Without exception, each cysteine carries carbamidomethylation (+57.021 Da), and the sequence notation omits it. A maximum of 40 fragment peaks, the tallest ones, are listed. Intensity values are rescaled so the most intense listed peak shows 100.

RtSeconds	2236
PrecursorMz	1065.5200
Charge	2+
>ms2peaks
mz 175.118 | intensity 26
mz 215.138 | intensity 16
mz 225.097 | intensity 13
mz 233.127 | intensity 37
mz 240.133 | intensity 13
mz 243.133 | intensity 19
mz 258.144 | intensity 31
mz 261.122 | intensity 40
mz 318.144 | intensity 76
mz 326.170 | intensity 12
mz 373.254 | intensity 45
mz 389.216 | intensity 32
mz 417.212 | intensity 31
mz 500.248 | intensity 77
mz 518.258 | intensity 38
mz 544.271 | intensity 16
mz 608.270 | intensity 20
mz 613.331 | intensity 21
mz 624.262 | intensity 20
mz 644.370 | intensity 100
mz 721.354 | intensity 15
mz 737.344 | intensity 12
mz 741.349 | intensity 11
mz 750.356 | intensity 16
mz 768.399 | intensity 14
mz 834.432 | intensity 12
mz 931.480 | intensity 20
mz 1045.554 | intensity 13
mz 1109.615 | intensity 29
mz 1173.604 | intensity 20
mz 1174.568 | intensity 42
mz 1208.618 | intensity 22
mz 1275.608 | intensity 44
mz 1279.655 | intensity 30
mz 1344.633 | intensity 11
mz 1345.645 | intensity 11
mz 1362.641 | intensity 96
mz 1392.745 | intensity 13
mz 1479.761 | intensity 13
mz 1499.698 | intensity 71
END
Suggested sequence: [Delta:H(2)C(2)]-SFGVTIHSTGGETADVGDVVR
Match confidence: 0.85
Other possibilities: something else, 0.15
Precursor mass error: -6.3 ppm
Share of listed intensity explained: 78%
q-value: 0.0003
Species: Flavobacterium johnsoniae
Annotated peaks: 175.118 -> y1, 215.138 -> TI internal, 225.097 -> HS internal, 233.127 -> a2, 240.133 -> GVT-H2O internal, 258.144 -> GVT internal, 261.122 -> b2, 318.144 -> b3, 373.254 -> y3, 389.216 -> a4, 417.212 -> b4, 500.248 -> b5-H2O, 518.258 -> b5, 613.331 -> b6-H2O, 644.370 -> y6, 741.349 -> y15-H2O++, 750.356 -> y15++, 768.399 -> b7, 931.480 -> y9, 1174.568 -> y12, 1275.608 -> y13, 1344.633 -> y14-H2O, 1345.645 -> y14-H2O isotope, 1362.641 -> y14, 1499.698 -> y15

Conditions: This sample is of Flavobacterium johnsoniae UW101 origin. The sample: strain: UW101; material: soluble fraction; extract: SDS-PAGE gel bands, trypsin digest. The protease used was trypsin. The mass spectrometer was Orbitrap Fusion Lumos.